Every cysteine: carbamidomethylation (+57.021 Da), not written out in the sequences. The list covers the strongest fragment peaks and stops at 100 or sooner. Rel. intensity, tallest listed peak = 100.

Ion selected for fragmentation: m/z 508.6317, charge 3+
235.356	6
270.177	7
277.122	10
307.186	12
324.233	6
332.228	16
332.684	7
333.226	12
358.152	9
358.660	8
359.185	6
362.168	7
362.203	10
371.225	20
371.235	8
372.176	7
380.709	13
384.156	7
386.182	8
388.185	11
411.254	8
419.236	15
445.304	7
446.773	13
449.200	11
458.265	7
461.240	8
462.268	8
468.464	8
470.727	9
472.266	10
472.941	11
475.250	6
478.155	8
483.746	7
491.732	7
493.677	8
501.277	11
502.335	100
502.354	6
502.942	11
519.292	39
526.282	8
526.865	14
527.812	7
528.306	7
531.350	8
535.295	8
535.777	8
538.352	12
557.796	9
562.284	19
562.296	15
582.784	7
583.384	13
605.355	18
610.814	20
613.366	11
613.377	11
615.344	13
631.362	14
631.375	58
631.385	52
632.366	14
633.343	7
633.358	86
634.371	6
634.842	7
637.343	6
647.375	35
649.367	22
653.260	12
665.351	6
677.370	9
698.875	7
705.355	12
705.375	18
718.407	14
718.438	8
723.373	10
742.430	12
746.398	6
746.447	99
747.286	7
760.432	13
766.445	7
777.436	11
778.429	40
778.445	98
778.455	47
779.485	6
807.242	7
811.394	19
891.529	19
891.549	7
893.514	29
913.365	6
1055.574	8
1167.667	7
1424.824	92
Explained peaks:
332.23: y3
502.34: y5
631.38: y6
778.45: y7
891.53: y8
1167.67: y10
1424.82: y12
633.36: b5
746.45: b6
893.51: b7
613.37: y6-H2O
307.19: y6-H2O 2+
760.43: y7-H2O
519.29: y9-NH3 2+
615.34: b5-H2O
371.23: internal KEL
Rank 1: VKELYIFEGLGKK
P(correct): 99%
Mods: none
Chemical formula: C73H118N16O19
Error: -1.7 ppm
Backbone bonds with an ion: 7 of 12
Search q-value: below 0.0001
From protein: Large ribosomal subunit assembly factor BipA (typA, A0A3M7TIZ1)
Residues: 248-260
Organism: Chryseobacterium nematophagum
Stretches of unproven order: K2-E3, L4-Y5, G9-L10, G11-K13

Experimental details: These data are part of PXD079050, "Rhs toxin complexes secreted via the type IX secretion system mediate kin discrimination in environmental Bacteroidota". Biological source: Chryseobacterium nematophagum. The sample: material: culture supernatant (secreted proteins); genotype: wild type; time: overnight culture; extract: TCA precipitation. Proteins were digested with trypsin. Run on timsTOF HT.